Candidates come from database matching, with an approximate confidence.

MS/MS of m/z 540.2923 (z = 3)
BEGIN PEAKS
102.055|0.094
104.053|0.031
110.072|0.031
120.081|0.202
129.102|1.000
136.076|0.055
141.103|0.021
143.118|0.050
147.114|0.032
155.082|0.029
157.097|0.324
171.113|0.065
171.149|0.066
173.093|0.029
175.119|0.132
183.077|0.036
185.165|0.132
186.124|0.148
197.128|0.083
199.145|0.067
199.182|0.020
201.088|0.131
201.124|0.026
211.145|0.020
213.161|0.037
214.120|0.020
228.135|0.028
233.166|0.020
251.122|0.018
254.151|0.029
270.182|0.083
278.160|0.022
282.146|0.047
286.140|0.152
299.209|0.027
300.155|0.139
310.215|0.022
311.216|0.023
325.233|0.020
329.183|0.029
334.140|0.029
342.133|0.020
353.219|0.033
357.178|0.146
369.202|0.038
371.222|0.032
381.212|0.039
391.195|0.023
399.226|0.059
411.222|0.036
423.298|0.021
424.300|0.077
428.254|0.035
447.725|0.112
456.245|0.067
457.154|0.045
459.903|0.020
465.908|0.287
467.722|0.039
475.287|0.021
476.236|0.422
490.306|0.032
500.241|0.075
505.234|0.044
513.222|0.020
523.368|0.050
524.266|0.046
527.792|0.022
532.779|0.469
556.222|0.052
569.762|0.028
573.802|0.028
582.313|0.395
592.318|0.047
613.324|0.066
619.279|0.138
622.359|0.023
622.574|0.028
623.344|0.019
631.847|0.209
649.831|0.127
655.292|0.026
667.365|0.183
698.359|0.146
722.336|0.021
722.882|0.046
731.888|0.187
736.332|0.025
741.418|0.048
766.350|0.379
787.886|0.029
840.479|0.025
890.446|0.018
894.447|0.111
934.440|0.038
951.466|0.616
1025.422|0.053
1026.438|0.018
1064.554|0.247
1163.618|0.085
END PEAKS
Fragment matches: 102.055 is Imm-E | 120.081 is Imm-F | 129.102 is a2 | 143.118 is internal-AV-CO | 157.097 is b2 | 171.113 is internal-AV | 171.149 is internal-VV-CO | 173.093 is internal-EA-CO | 175.119 is y1 | 183.077 is internal-EA-H2O | 185.165 is internal-VI-CO | 186.124 is internal-GK | 199.145 is internal-VV | 201.088 is internal-EA | 213.161 is internal-VI | 270.182 is internal-AVV | 282.146 is internal-VEA-H2O | 286.140 is b3 | 299.209 is internal-IGK | 300.155 is internal-VEA | 329.183 is a4 | 357.178 is b4 | 391.195 is y3 | 399.226 is internal-VEAV | 428.254 is a5 | 447.725 is y7 2+ | 456.245 is b5 | 467.722 is y8-NH3 2+ | 476.236 is y8 2+ | 505.234 is y4 | 524.266 is y9-NH3 2+ | 532.779 is y9 2+ | 573.802 is y10-NH3 2+ | 582.313 is y10 2+ | 619.279 is y5 | 631.847 is y11 2+ | 667.365 is y12 2+ | 722.882 is b14 2+ | 731.888 is y13 2+ | 766.350 is y6 | 894.447 is y7 | 934.440 is y8-NH3 | 951.466 is y8 | 1064.554 is y9 | 1163.618 is y10
Candidate: GVEAVVIGKFNNTDR
Confidence: 99%
Alternatives: -
Modifications: none
Elemental formula: C70H115N21O23
Theoretical neutral mass: 1617.8475 Da
Precursor error: +4.7 ppm
Intensity explained: 76%
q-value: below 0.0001
Order taken from the database: G1-V2, T13-D14

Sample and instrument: Organisms in this study: Nitratidesulfovibrio vulgaris str. Hildenborough and Methanococcus maripaludis S2. The peptides result from digestion with trypsin. Run on Orbitrap Exploris 480, fragmented with HCD.